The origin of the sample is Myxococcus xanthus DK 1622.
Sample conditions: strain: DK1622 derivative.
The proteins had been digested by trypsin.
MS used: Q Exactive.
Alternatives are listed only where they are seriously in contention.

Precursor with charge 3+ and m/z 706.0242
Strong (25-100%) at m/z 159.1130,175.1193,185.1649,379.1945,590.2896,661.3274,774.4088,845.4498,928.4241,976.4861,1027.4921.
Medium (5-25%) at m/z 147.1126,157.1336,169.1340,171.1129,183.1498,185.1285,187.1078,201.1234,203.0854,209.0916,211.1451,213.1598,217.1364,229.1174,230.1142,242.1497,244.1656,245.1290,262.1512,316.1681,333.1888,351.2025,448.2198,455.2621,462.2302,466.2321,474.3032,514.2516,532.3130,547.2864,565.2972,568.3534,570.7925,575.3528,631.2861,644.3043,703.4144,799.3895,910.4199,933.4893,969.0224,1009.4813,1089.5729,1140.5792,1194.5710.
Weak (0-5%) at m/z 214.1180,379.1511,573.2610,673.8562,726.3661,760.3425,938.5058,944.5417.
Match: EPAVSVSEEVLMALAQEASR (prob. 99%)
Explained intensity: 73%
Cleavages seen: 12 of 19
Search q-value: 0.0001
Source protein: Tetratricopeptide repeat/ClpX C4-type zinc finger protein (MXAN_4216, Q1D4N2)
Measured neutral mass: 2115.051 Da
Fragment assignments: {"y1": 175.1193, "y2": 262.1512, "y3": 333.1888, "y4": 462.2302, "y5": 590.2896, "y6": 661.3274, "y7": 774.4088, "y8": 845.4498, "y9": 976.4861, "y10": 1089.5729, "b8": 799.3895, "b9": 928.4241, "b10": 1027.4921, "b11": 1140.5792, "y5-NH3": 573.2610, "y6-NH3": 644.3043, "b2-H2O": 209.0916, "b4-H2O": 379.1945, "b5-H2O": 466.2321, "b6-H2O": 565.2972, "b9-H2O": 910.4199, "b10-H2O": 1009.4813, "int. AL-CO": 157.1336, "int. VS-CO": 159.1130, "int. AV": 171.1129, "int. AL": 185.1285, "int. VL-CO": 185.1649, "int. VS": 187.1078, "int. EV-CO": 201.1234, "int. MA": 203.0854, "int. VL": 213.1598, "int. EV": 229.1174, "int. LMA": 316.1681}